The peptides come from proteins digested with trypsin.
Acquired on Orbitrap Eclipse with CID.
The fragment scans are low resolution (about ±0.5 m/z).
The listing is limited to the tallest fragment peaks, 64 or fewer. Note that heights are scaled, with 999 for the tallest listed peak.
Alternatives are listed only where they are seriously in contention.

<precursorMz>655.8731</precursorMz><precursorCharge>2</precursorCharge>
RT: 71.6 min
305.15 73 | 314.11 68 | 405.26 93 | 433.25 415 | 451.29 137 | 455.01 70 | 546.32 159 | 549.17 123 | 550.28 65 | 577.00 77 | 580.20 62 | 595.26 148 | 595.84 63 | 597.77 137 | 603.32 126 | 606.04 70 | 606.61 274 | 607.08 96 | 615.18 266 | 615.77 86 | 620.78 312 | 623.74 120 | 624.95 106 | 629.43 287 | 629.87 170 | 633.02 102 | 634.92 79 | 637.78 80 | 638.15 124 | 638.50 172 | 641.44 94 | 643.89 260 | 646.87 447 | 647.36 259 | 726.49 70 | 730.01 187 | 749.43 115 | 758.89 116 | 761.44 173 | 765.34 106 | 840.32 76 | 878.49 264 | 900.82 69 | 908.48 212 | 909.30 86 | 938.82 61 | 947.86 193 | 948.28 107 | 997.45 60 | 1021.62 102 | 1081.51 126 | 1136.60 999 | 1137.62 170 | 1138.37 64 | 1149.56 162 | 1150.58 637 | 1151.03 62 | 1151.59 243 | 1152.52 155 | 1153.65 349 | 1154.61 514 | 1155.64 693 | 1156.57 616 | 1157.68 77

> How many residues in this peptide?
It has 8 residues.

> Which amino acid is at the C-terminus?
Residue: arginine (R).

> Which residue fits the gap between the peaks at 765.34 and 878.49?
The difference is 113.15, which corresponds to leucine or isoleucine (L/I), residue mass 113.08.

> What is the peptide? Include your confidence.
(tmtpro)-QISQFLDR
Certainty: 0.99

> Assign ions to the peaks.
405.26 a1+; 433.25 b1+; 546.32 b2+; 646.87 p-H2O++; 761.44 b4+; 765.34 y6+; 878.49 y7+; 908.48 b5+; 909.30 b5+ isotope; 1021.62 b6+; 1136.60 b7+; 1137.62 b7+ isotope

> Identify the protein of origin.
Carbohydrate ABC transporter substrate-binding protein (J4032_20715, A0ABY3WQ27), residues 399 to 406 (shared; other genes: 1).

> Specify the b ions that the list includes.
b1, b2, b4, b5, b6 and b7.

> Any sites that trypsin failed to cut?
No missed cleavages.